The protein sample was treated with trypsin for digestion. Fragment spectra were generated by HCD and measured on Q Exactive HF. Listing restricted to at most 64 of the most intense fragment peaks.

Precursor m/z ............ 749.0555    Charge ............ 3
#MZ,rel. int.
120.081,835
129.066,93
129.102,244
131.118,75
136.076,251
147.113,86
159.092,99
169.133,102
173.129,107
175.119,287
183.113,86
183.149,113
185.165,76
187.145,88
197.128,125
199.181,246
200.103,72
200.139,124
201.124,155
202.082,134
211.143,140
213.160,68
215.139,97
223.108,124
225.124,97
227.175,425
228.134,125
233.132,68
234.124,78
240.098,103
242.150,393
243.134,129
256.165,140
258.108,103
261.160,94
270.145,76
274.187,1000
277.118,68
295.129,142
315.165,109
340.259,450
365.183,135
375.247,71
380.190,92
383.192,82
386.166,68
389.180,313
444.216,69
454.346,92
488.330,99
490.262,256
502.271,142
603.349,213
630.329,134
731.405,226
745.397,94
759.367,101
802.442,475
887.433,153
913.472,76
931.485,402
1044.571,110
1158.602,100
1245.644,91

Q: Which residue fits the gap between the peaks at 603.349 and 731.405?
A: Observed difference: 128.056. Matching residue: glutamine (Q). Residue mass: 128.059.

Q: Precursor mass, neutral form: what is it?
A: 2244.145 Da, found by subtracting 1.00728 from the m/z and multiplying the difference by 3.

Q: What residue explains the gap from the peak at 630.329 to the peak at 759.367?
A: With a residue mass of 129.043, glutamate (E) matches the gap of 129.038.

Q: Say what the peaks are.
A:
m/z 175.119: y1 +R
m/z 274.187: y2 +V
m/z 490.262: y4 +TD
m/z 603.349: y5 +I
m/z 731.405: y6 +Q
m/z 802.442: y7 +A
m/z 931.485: y8 +E
m/z 1044.571: y9 +L
m/z 1158.602: y10 +N
m/z 1245.644: y11 +S
m/z 242.150: b2 +LQ
m/z 502.271: b4 +M(ox)I
m/z 630.329: b5 +Q
m/z 759.367: b6 +E
m/z 887.433: b7 +Q
m/z 913.472: y8-H2O
m/z 225.124: b2-NH3
m/z 173.129: internal IS-CO
m/z 183.113: internal IS-H2O
m/z 187.145: internal IT-CO
m/z 197.128: internal IT-H2O
m/z 200.103: internal AQ
m/z 200.139: internal NL-CO
m/z 201.124: internal IS
m/z 202.082: internal SN
m/z 215.139: internal IT
m/z 228.134: internal NL
m/z 240.098: internal QE-H2O
m/z 243.134: internal LE
m/z 258.108: internal QE
m/z 315.165: internal ISN
m/z 386.166: internal QEQ

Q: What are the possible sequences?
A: LQM(ox)IQEQISNLEAQITDVR
Conf.: 99%

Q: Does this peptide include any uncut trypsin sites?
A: No.

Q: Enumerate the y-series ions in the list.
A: y1, y2, y4, y5, y6, y7, y8, y9, y10 and y11.

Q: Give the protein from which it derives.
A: Keratin, type I cytoskeletal 9 (KRT9, P35527, Homo sapiens), residues 409 to 427.

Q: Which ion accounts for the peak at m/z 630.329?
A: The peak at m/z 630.329 is b5: the first 5 residues (LQMIQ), charge 1+.